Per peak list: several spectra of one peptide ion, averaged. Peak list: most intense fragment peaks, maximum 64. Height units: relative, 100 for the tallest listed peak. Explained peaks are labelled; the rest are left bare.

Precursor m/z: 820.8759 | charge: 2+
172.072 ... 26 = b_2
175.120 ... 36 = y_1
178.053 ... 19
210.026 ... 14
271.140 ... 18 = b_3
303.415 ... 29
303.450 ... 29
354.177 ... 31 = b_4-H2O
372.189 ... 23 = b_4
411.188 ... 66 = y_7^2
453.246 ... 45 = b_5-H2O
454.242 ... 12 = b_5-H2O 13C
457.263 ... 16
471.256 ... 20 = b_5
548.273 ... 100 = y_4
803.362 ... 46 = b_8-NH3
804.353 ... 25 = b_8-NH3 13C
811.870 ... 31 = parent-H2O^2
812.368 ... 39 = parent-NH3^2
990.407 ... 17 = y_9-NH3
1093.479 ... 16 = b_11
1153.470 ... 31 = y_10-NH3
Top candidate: GNVTVYADSADGC(+57.02)RR, 0.99
Formula: C65H105N23O25S
Bonds covered: 7 of 14

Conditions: The material is from Escherichia coli. Fragmentation used: HCD.